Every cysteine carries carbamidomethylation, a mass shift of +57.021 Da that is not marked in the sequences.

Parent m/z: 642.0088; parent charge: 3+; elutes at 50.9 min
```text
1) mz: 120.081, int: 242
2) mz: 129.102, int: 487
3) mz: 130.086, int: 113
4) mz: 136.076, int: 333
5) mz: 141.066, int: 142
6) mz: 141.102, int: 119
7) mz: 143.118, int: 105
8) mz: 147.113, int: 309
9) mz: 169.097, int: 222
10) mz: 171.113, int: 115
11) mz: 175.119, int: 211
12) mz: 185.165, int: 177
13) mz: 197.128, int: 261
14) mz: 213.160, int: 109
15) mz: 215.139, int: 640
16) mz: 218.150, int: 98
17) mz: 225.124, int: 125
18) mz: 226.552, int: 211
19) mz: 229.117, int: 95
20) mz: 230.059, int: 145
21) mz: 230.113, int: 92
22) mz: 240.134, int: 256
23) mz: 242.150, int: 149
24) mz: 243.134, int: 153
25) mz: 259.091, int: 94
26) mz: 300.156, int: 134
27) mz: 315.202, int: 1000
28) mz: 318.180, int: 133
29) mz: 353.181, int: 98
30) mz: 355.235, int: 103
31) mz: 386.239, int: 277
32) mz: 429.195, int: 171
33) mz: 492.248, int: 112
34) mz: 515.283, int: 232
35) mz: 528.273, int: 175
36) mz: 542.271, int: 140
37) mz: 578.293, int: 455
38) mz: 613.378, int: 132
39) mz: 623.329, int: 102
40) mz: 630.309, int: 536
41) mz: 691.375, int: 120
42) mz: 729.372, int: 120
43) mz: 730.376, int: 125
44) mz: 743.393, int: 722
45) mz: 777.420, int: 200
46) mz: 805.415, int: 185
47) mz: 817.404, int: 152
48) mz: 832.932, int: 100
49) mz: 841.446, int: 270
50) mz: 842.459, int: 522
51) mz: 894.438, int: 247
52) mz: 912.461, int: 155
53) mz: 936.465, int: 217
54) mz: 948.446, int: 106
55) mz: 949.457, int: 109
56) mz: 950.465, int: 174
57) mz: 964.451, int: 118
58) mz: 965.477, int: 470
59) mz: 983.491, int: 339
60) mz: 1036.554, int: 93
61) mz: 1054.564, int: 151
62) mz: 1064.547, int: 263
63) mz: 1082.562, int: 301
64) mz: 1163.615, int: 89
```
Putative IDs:
#1 ELQNGRVDAVVLDEAPAK (secure)
Modifications: none
Elemental formula: C82H138N24O29
Calculated mass: 1923.0062 Da
Mass error: -0.8 ppm
Explained intensity: 69%
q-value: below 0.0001
Taxon: Fervidobacterium pennivorans
Measured neutral mass: 1923.005 Da
Cleavage: one end was not made by the enzyme
Peak assignments: 147.113 y1, 218.150 y2, 315.202 y3, 386.239 y4, 515.283 y5, 630.309 y6, 743.393 y7, 842.459 y8, 777.420 y15^2, 841.446 y16^2, 243.134 b2, 912.461 b8, 983.491 b9, 492.248 b9^2, 1082.562 b10, 805.415 b15^2, 129.102 y1-18, 130.086 y1-17, 832.932 y16-17^2, 225.124 b2-18, 353.181 b3-18, 894.438 b8-18, 965.477 b9-18, 1064.547 b10-18, 1163.615 b11-18, 215.139 a2, 1054.564 a10, 141.102 internal-AP-28, 143.118 internal-AV-28, 169.097 internal-AP, 171.113 internal-AV, 185.165 internal-VL-28, 213.160 internal-VL, 229.117 internal-LD, 240.134 internal-APA, 242.150 internal-LQ, 429.195 internal-LDEA

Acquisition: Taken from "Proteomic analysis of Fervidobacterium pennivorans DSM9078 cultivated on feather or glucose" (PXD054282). The sample comes from Fervidobacterium pennivorans DSM 9078. Peptides were produced with trypsin as the protease. Measured on Orbitrap Exploris 480.